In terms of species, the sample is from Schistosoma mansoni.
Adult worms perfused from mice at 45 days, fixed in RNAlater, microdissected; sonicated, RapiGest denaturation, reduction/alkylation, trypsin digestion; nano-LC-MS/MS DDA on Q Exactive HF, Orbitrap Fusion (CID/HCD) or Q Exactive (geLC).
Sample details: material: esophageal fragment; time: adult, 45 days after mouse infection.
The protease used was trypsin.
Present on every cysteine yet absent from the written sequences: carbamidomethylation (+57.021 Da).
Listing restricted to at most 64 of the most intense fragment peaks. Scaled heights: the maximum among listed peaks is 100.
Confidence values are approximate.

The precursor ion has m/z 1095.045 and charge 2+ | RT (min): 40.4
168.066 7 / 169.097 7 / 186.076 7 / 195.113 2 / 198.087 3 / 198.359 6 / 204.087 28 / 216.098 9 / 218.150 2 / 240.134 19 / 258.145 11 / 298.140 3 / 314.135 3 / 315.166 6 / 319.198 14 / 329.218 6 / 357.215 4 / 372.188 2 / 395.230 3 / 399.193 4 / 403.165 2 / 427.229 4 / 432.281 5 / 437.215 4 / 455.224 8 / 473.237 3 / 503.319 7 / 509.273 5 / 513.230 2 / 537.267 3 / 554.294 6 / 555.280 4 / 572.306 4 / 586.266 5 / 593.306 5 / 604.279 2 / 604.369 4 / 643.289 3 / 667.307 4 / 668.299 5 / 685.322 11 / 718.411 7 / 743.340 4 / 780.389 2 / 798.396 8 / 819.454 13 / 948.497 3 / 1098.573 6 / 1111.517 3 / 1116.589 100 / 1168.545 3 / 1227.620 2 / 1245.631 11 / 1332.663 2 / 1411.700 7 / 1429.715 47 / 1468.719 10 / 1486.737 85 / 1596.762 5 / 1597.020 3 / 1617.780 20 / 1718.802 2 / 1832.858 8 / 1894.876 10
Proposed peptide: VSAVNTMGPSEPAETNTAITAK (confidence 99%)
Mods: none; Chemical formula: C91H153N25O35S; Matched intensity: 74%; Cleavages seen: 16 of 21; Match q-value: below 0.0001; Order not shown by the fragments: V1-A3, N5-T6, P12-A13, A21-K22
Fragment matches: 169.097 [b2-H2O], 198.087 [int(NT-H2O)], 216.098 [int(NT)], 218.150 [y2], 240.134 [b3-H2O], 258.145 [b3], 298.140 [int(EPA)], 314.135 [int(PSE)], 315.166 [int(VNT)], 319.198 [y3], 329.218 [a4], 357.215 [b4], 372.188 [int(SAVN)], 432.281 [y4], 503.319 [y5], 513.230 [int(PAETN)], 554.294 [b6-H2O], 555.280 [b6-NH3], 572.306 [b6], 604.369 [y6], 718.411 [y7], 743.340 [b8-NH3], 819.454 [y8], 948.497 [y9], 1098.573 [y11-H2O], 1116.589 [y11], 1227.620 [y12-H2O], 1245.631 [y12], 1332.663 [y13], 1411.700 [y14-H2O], 1429.715 [y14], 1468.719 [y15-H2O], 1486.737 [y15], 1617.780 [y16], 1832.858 [y18]